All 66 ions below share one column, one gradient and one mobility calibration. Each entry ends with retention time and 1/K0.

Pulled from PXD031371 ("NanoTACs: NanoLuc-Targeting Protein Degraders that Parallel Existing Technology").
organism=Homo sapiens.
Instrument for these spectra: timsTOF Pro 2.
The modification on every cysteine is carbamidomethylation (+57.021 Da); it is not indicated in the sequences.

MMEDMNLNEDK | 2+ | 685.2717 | 57.5 min | 0.937
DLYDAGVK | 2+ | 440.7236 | 48.9 min | 0.776
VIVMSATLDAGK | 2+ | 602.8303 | 66.2 min | 0.906
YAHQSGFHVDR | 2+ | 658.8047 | 14.3 min | 0.906
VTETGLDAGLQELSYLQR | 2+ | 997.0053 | 98.9 min | 1.139
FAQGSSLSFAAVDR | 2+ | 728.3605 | 73.7 min | 0.977
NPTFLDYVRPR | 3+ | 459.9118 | 76.5 min | 0.764
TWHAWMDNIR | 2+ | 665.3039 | 71.4 min | 0.923
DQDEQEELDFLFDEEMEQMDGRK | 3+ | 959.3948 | 106.9 min | 0.966
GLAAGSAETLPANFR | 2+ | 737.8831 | 71.7 min | 0.965
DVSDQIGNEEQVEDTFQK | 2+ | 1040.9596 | 78.4 min | 1.127
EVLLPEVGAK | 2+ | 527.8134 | 67.6 min | 0.850
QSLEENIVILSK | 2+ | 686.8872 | 81.7 min | 0.958
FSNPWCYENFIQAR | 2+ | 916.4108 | 97.1 min | 1.103
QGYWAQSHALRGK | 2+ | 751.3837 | 92.9 min | 1.027
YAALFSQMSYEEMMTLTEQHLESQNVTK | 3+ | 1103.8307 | 107.2 min | 1.081
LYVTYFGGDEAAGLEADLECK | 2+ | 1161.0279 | 101.6 min | 1.226
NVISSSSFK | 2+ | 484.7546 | 45.7 min | 0.792
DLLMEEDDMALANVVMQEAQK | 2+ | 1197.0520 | 111.7 min | 1.277
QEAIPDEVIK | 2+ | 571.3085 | 59.7 min | 0.887
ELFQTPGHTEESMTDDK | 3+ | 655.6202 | 60.2 min | 0.832
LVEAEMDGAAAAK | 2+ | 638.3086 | 49.2 min | 0.904
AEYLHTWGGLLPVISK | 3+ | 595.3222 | 96.5 min | 0.829
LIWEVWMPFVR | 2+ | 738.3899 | 114.1 min | 0.984
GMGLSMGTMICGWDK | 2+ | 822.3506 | 97.0 min | 1.047
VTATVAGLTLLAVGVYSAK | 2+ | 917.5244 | 108.2 min | 1.262
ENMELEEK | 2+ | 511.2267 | 38.2 min | 0.805
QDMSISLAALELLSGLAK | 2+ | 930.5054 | 117.7 min | 1.153
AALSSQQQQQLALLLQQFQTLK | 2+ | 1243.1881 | 110.4 min | 1.312
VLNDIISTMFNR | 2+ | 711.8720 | 100.7 min | 0.986
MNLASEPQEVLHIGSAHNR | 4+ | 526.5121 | 72.4 min | 0.801
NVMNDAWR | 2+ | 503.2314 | 53.5 min | 0.817
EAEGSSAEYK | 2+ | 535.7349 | 11.6 min | 0.833
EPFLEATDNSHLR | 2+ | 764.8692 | 59.2 min | 1.012
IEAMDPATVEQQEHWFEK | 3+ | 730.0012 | 88.0 min | 0.948
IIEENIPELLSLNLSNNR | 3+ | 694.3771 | 105.6 min | 0.929
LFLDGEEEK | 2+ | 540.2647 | 58.2 min | 0.891
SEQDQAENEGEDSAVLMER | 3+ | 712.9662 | 62.9 min | 0.923
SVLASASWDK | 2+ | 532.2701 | 57.1 min | 0.837
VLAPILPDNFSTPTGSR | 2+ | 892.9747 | 92.2 min | 1.079
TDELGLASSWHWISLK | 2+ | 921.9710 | 101.2 min | 1.169
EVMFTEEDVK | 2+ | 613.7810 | 61.7 min | 0.884
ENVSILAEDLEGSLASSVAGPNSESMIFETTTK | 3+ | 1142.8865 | 112.7 min | 1.135
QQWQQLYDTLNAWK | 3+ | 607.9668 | 102.4 min | 0.863
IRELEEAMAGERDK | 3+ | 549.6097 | 47.6 min | 0.824
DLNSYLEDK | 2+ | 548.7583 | 66.1 min | 0.862
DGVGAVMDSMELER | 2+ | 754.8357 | 88.4 min | 0.990
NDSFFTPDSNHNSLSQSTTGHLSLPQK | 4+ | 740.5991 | 76.9 min | 0.942
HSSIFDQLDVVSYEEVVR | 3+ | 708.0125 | 99.7 min | 0.936
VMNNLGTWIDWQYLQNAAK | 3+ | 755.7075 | 107.5 min | 0.975
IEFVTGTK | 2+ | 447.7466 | 50.0 min | 0.781
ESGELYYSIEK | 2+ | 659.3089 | 63.4 min | 0.925
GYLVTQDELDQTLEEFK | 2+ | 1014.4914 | 104.3 min | 1.176
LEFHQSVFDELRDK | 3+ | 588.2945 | 75.9 min | 0.845
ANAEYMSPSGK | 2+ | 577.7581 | 36.1 min | 0.839
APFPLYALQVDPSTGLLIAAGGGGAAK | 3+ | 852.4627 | 110.9 min | 1.088
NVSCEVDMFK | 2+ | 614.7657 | 65.0 min | 0.899
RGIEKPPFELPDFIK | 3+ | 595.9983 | 91.1 min | 0.880
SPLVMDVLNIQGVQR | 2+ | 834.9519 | 98.5 min | 1.030
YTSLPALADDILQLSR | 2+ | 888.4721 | 111.3 min | 1.091
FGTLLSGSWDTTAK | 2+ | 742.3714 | 86.6 min | 0.989
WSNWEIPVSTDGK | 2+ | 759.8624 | 85.5 min | 0.990
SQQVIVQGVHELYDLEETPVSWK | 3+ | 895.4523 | 102.9 min | 1.053
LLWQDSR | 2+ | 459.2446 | 56.9 min | 0.788
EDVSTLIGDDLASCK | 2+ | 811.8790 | 88.2 min | 1.031
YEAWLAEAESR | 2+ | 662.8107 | 72.4 min | 0.946